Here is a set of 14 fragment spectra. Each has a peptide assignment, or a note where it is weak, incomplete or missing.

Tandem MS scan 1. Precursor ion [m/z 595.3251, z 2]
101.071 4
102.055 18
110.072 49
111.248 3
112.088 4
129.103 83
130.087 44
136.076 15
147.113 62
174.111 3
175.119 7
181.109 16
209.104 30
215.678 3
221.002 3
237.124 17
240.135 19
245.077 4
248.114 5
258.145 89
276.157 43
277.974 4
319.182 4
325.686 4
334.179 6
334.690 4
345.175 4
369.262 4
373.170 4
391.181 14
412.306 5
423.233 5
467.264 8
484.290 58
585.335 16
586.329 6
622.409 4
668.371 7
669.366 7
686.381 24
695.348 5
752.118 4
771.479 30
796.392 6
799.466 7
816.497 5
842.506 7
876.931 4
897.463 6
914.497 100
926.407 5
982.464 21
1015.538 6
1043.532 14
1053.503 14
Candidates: {"RVIDTTLDEK": 0.99}
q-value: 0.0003
Organism: Neurospora crassa
Order not shown by the fragments: R1-I3
Interpreted peaks: E immonium (102.055); R-17 immonium (112.088); y1-18 (129.103); y1-17 (130.087); y1 (147.113); internal DE (245.077); y2-18 (258.145); y2 (276.157); b6-18^2 (334.690); y6-17^2 (345.175); b3 (369.262); y3-18 (373.170); y3 (391.181); b4-17 (467.264); b4 (484.290); b5 (585.335); parent-18^2 (586.329); b6-18 (668.371); b6-17 (669.366); b6 (686.381); b7 (799.466); b8-17 (897.463); b8 (914.497); y9-18 (1015.538); b9 (1043.532)

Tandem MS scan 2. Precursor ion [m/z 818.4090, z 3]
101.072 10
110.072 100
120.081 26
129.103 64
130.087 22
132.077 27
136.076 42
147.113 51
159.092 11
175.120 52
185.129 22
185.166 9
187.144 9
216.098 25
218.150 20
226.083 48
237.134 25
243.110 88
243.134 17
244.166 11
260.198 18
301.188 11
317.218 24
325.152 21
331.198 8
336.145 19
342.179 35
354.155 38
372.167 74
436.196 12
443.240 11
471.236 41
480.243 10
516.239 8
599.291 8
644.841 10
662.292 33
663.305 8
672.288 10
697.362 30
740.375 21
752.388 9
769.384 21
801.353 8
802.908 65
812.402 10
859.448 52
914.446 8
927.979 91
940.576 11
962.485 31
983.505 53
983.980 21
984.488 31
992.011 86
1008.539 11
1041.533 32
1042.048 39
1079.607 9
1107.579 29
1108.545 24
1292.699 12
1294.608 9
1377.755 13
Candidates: {"FSHVQHITSEVSGLLRPEC[Carbamidomethyl]TR": 0.90}
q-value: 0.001
Organism: Neurospora crassa
Order not shown by the fragments: F1-H3, S9-R16, P17-E18, C19-T20
Interpreted peaks: Q immonium (101.072); H immonium (110.072); F immonium (120.081); y1 (175.120); internal HV (237.134); b3-18 (354.155); b3 (372.167); y3 (436.196); a4 (443.240); b4 (471.236); b5 (599.291); y5 (662.292); y13^2 (752.388); y14^2 (802.908); parent-18^3 (812.402); y15^2 (859.448); y7-17 (914.446); y16^2 (927.979); y17-17^2 (983.505); y17^2 (992.011); y18^2 (1041.533)

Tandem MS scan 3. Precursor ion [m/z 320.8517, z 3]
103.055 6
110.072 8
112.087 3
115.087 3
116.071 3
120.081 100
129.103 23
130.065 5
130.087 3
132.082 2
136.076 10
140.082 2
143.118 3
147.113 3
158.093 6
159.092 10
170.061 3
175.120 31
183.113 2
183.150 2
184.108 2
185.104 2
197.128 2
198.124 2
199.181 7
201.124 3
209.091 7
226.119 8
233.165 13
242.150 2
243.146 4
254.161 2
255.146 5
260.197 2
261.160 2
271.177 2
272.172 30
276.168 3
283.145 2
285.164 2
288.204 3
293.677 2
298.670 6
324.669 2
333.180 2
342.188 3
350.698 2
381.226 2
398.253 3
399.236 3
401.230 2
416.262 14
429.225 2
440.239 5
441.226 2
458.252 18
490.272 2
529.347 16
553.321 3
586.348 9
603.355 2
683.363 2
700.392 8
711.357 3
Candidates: {"FINKWPR": 0.99}
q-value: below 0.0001
Order not shown by the fragments: F1-I2
Interpreted peaks: R-17 immonium (112.087); F immonium (120.081); y1-17 (158.093); W immonium (159.092); y1 (175.120); a2 (233.165); internal NK (243.146); y2-18 (254.161); y2-17 (255.146); b2 (261.160); y2 (272.172); y4-17^2 (285.164); y4^2 (293.677); y5-17^2 (342.188); y5^2 (350.698); internal NKW (429.225); y3-18 (440.239); y3-17 (441.226); y3 (458.252); y4 (586.348); y5-17 (683.363); y5 (700.392)

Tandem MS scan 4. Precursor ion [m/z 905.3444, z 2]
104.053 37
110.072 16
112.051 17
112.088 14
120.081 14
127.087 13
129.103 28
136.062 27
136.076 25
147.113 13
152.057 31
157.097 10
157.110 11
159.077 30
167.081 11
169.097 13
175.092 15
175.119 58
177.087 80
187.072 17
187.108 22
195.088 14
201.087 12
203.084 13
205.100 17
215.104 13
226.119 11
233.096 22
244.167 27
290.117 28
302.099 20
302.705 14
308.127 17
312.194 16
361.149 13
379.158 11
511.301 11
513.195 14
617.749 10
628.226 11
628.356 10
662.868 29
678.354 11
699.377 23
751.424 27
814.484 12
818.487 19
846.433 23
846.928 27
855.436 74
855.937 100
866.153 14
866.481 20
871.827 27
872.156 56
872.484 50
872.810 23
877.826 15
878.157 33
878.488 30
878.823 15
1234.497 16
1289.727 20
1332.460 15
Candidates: {"VGS[Phospho]YAEDGGSDVDVAMTG": 0.50, "VGSYAEDGGS[Phospho]DVDVAMTG": 0.25, "VGSY[Phospho]AEDGGSDVDVAMTG": 0.10}
Positional isomers that this scan does not fully resolve.
Organism: Neurospora crassa
Interpreted peaks for the first candidate: M immonium (104.053); a2 (129.103); Y immonium (136.076); b2 (157.097); y2-18 (159.077); y2 (177.087); b3-98 (226.119); y3-18 (290.117); internal EDG (302.099); y3 (308.127); b13 (1332.460)

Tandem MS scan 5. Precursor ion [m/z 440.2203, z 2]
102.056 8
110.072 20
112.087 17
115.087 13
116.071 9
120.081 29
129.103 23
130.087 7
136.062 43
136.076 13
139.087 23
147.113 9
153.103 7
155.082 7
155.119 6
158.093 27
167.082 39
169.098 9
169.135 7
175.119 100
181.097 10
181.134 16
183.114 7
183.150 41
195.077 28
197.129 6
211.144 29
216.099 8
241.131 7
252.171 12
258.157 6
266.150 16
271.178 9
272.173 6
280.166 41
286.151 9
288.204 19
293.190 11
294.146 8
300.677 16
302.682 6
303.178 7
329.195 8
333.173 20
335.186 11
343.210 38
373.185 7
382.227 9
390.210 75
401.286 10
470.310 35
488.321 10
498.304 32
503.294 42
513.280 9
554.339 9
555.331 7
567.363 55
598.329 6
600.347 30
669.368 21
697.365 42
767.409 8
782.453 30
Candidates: {"[Acetyl]-ATPS[Phospho]LLR": 0.65, "[Acetyl]-AT[Phospho]PSLLR": 0.30}
Positional isomers that this scan does not fully resolve.
Organism: Neurospora crassa
Interpreted peaks for the first candidate: R-17 immonium (112.087); y1-17 (158.093); y1 (175.119); y2-17 (271.178); y2 (288.204); b3-18 (294.146); y5^2 (333.173); y3 (401.286); y4-98 (470.310); y5-98 (567.363)

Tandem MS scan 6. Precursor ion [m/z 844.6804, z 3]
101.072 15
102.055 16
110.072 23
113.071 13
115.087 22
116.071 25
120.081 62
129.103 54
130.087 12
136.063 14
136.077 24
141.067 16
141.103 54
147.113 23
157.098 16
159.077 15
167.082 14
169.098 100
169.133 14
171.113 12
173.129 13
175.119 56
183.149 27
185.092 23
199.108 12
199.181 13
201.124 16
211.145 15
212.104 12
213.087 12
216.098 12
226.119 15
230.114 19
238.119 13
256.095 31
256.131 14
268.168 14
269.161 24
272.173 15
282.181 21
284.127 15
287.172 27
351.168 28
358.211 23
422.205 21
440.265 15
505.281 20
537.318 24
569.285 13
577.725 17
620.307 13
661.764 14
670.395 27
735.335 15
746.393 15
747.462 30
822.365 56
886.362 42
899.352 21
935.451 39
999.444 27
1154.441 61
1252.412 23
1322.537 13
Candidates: {"S[Phospho]ADYDRYDADPAILSDDFAGM[Oxidation]K": 0.90}
Organism: Neurospora crassa
Order not shown by the fragments: S1-D10, P11-I13, S15-F18, G20-M21
Interpreted peaks: F immonium (120.081); y1-18 (129.103); y1-17 (130.087); Y immonium (136.077); b2-98 (141.067); y1 (147.113); b3-98 (256.095); internal PAI (282.181); y3-64 (287.172); y3 (351.168); y4-64 (358.211); y4 (422.205); b10-98^2 (577.725); y6-64 (620.307); b12-98^2 (661.764); y7-64 (735.335); y8-64 (822.365); y8 (886.362); y9-64 (935.451); y9 (999.444); b10-98 (1154.441); b10 (1252.412); b12-98 (1322.537)

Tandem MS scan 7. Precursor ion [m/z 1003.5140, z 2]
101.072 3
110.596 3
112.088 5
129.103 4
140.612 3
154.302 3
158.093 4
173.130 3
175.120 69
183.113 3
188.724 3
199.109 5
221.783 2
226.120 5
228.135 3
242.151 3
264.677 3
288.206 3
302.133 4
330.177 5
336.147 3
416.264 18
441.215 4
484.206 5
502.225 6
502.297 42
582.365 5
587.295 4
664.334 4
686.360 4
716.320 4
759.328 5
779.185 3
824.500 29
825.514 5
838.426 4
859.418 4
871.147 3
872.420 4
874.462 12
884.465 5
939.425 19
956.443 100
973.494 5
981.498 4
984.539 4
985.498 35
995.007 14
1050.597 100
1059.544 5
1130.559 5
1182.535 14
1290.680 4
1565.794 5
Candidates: {"RLEAQENDPEPQPTLIR": 0.90}
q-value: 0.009
Organism: Neurospora crassa
Order not shown by the fragments: R1-D8, P9-E10, P11-L15
Interpreted peaks: Q immonium (101.072); R-17 immonium (112.088); y1-17 (158.093); y1 (175.120); internal PT (199.109); internal PQ (226.120); y2 (288.206); y5-17 (582.365); y7 (824.500); b8-17 (939.425); b8 (956.443); parent-17^2 (995.007); y9 (1050.597); b10 (1182.535)

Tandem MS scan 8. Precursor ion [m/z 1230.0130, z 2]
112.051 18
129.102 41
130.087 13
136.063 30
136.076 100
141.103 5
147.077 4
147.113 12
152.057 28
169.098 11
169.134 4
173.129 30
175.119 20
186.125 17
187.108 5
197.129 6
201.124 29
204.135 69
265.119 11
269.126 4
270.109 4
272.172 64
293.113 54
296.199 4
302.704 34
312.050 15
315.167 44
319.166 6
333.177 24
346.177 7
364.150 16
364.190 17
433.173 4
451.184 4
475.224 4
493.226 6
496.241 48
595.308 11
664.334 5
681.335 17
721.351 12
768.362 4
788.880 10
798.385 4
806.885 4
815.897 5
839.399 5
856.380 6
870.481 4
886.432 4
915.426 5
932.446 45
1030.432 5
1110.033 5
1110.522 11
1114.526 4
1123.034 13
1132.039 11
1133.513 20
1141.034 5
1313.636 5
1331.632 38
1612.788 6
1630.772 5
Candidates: {"SLYEAS[Phospho]PGGERTTPNGS[Phospho]VYEGK": 0.85, "SLYEASPGGERTT[Phospho]PNGS[Phospho]VYEGK": 0.10}
Positional isomers that this scan does not fully resolve.
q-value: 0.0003
Organism: Neurospora crassa
Order not shown by the fragments: S1-L2, A5-T13, P14-S17
Interpreted peaks for the first candidate: y1-18 (129.102); y1-17 (130.087); Y immonium (136.076); y1 (147.113); a2 (173.129); y2-18 (186.125); y2-17 (187.108); b2 (201.124); y2 (204.135); internal YE-28 (265.119); internal PNG (269.126); internal YE (293.113); y3-18 (315.167); y3 (333.177); b3-18 (346.177); internal YEA (364.150); b3 (364.190); b4-18 (475.224); b4 (493.226); y4 (496.241); y5 (595.308); y6-98 (664.334); y7-98 (721.351); y16-98^2 (815.897); y16-17^2 (856.380); y9-98 (932.446); y9 (1030.432); b13-98 (1331.632); y16-98 (1630.772)

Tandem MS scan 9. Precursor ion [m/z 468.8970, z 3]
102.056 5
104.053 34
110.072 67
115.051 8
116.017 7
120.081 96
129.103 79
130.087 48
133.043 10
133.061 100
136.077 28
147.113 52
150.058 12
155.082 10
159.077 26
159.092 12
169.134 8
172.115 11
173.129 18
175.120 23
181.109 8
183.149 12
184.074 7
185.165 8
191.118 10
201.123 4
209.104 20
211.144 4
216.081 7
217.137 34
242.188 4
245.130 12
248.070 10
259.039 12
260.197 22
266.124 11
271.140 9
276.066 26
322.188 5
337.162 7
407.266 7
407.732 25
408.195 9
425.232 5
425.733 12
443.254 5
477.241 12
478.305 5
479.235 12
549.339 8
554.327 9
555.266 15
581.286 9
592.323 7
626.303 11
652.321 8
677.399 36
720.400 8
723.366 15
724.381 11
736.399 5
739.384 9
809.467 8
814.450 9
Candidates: {"DC[Carbamidomethyl]MIAHGAAAFLK": 0.99}
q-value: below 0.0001
Organism: Neurospora crassa
Order not shown by the fragments: D1-C2, M3-I4, G7-A8
Interpreted peaks: M immonium (104.053); H immonium (110.072); F immonium (120.081); y1-18 (129.103); y1-17 (130.087); C(cam) immonium (133.043); y1 (147.113); y2-18 (242.188); a2 (248.070); y2 (260.197); internal AHG (266.124); internal GAAA (271.140); b2 (276.066); internal IAH (322.188); internal AHGA (337.162); y3 (407.266); y8^2 (407.732); y9^2 (443.254); y4 (478.305); y5 (549.339); y7 (677.399); y8 (814.450)

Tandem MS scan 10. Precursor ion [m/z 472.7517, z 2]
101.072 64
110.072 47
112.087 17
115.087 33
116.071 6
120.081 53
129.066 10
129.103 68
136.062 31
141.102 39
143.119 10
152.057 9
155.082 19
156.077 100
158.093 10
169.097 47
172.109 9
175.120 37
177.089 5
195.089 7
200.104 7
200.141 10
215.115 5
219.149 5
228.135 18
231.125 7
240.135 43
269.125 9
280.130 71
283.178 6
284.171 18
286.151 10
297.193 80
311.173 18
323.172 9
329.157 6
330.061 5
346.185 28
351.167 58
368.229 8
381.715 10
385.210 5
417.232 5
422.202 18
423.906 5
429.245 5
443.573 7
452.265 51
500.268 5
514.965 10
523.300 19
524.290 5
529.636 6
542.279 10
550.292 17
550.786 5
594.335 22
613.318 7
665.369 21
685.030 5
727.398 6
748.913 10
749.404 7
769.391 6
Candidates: {"[Gln->pyro-Glu]-QAPAAAPAKH": 0.99}
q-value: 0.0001
Organism: Neurospora crassa
Order not shown by the fragments: P7-A8
Interpreted peaks: Q immonium (101.072); H immonium (110.072); a2 (155.082); y1 (156.077); internal APA (240.135); b3 (280.130); y2 (284.171); internal PAK (297.193); internal APAA (311.173); a4 (323.172); b4 (351.167); internal APAK (368.229); y8^2 (381.715); y9^2 (417.232); b5 (422.202); y4 (452.265); y5 (523.300); y6 (594.335); y7 (665.369)

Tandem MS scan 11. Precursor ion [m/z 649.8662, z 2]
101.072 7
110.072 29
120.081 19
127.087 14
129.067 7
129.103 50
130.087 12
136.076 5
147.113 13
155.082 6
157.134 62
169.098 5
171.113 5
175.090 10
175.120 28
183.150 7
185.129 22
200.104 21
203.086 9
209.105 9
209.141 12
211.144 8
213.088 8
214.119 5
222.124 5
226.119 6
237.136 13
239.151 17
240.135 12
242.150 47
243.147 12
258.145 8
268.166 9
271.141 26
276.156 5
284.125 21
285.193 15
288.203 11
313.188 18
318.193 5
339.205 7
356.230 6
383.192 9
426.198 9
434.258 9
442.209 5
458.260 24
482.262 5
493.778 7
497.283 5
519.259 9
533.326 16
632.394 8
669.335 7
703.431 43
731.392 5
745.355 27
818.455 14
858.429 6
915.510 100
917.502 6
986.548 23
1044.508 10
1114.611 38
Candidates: {"AIGAAPDAVVMKR": 0.99}
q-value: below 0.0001
Organism: Neurospora crassa
Order not shown by the fragments: A1-I2, M11-K12
Interpreted peaks: internal GA-28 (101.072); internal GA (129.067); a2 (157.134); internal AP (169.098); internal IG (171.113); y1 (175.120); b2 (185.129); internal GAA (200.104); internal PD (213.088); internal AAP (240.135); b3 (242.150); internal APD (284.125); a4 (285.193); b4 (313.188); internal PDAV (383.192); y3 (434.258); y8^2 (458.260); internal PDAVV (482.262); y9^2 (493.778); y4 (533.326); y5 (632.394); y6 (703.431); y7 (818.455); y8 (915.510); y9 (986.548); y11 (1114.611)

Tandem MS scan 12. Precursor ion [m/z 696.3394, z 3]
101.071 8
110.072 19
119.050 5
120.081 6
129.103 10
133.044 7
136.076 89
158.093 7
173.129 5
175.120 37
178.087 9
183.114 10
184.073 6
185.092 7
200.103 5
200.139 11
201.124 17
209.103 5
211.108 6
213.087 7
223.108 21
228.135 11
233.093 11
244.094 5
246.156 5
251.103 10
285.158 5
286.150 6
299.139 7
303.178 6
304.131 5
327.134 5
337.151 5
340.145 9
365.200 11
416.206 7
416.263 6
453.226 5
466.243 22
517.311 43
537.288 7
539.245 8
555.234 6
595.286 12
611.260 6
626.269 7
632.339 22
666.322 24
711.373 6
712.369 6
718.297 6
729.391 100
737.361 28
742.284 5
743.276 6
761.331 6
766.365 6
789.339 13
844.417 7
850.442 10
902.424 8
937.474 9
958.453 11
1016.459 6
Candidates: {"YSAQMHAINLNDPDTLQR": 0.99}
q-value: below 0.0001
Organism: Neurospora crassa
Order not shown by the fragments: Y1-S2, A3-H6
Interpreted peaks: Q immonium (101.071); H immonium (110.072); Y immonium (136.076); y1-17 (158.093); y1 (175.120); internal DP-28 (185.092); internal AQ (200.103); internal IN-28 (200.139); internal HA (209.103); internal DP (213.087); a2 (223.108); internal IN (228.135); b2-18 (233.093); b2 (251.103); y2-17 (286.150); y2 (303.178); b3-18 (304.131); internal MHA (340.145); y6^2 (365.200); y3 (416.263); internal MHAI (453.226); y4 (517.311); y5 (632.339); y6-18 (711.373); y6-17 (712.369); b6 (718.297); y6 (729.391); b7 (789.339); y7 (844.417); b8 (902.424); y8 (958.453); b9 (1016.459)

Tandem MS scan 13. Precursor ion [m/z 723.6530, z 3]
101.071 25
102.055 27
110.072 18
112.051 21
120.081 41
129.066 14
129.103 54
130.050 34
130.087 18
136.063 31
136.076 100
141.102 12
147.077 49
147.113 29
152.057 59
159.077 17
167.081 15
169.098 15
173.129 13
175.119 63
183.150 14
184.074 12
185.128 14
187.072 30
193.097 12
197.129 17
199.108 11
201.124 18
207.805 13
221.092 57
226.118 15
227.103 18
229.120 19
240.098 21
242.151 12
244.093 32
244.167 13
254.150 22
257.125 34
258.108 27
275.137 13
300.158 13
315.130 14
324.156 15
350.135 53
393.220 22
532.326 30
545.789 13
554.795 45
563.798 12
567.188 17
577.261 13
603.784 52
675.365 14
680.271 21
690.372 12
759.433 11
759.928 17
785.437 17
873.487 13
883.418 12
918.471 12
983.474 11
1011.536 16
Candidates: {"QQQQQQQTGDDDDANGPPAK": 0.60}
Interpreted peaks: a1 (101.071); y1-18 (129.103); y1-17 (130.087); y1 (147.113); y2-17 (201.124); b2-17 (240.098); b2 (257.125)

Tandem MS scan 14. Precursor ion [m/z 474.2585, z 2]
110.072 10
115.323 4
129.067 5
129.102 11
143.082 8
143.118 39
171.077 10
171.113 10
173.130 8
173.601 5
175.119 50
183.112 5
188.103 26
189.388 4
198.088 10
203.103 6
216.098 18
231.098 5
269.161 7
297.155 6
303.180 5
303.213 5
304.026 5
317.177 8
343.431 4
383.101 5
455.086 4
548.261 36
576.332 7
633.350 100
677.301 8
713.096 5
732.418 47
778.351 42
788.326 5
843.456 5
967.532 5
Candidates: {"NTVGC[Carbamidomethyl]LKR": 0.99}
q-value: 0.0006
Organism: Neurospora crassa
Order not shown by the fragments: N1-T2, C5-L6
Interpreted peaks: y1 (175.119); a2 (188.103); b2-18 (198.088); b2 (216.098); b3-18 (297.155); y2 (303.213); y5^2 (317.177); y4 (576.332); y5 (633.350); y6 (732.418)

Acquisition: Sample species: Neurospora crassa. The digestion used trypsin. Acquisition instrument: Q Exactive.